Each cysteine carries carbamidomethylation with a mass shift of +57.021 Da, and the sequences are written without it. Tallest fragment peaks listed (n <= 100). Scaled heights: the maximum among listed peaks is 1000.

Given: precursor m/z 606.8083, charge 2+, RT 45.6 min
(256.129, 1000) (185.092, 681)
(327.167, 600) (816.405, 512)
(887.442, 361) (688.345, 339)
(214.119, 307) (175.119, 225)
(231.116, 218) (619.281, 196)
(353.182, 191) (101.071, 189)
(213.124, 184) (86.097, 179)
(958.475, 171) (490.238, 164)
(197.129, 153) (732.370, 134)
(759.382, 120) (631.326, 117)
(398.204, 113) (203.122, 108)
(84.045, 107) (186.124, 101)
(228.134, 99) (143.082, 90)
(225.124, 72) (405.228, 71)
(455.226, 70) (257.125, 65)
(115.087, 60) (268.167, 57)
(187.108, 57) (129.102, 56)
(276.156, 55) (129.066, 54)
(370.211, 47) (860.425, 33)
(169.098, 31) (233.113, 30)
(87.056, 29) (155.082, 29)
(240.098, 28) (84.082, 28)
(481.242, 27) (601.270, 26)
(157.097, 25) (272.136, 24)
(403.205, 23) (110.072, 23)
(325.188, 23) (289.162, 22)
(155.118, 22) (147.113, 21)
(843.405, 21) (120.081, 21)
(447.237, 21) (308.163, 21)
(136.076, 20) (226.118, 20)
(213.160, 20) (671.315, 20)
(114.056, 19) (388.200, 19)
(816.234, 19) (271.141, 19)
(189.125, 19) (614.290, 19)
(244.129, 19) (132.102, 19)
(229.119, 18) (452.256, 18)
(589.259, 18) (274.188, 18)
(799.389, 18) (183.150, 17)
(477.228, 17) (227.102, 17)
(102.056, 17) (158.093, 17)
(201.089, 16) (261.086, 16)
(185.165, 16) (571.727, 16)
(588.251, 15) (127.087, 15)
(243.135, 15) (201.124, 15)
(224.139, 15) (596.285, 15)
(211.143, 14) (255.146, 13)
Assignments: 175.12 is y1, 289.16 is y2, 403.21 is y3, 490.24 is y4, 619.28 is y5, 732.37 is y6, 860.43 is y7, 225.12 is b2, 353.18 is b3, 481.24 is b4, 158.09 is y1-17, 272.14 is y2-17, 601.27 is y5-18, 843.41 is y7-17, 84.05 is a1, 197.13 is a2, 325.19 is a3, 86.10 is Imm-L/I, 87.06 is Imm-N, 101.07 is Imm-Q, 102.06 is Imm-E
Peptide call: [Gln->pyro-Glu]-QIQQLESNNR, 0.99
Modifications: cyclisation to pyroglutamate on the N-terminus
Calculated monoisotopic mass: 1211.5895 Da
Precursor error: +10.4 ppm
Share of listed intensity explained: 22%
Backbone bonds with an ion: 8 of 9
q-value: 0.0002
Neutral mass: 1211.602 Da

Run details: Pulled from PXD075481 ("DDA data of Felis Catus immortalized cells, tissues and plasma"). The sample analysed here came from Felis catus. Conditions of this sample: material: brain tissue; health: healthy. The protease used was trypsin. Note that the data were acquired on Q Exactive HF with HCD fragmentation.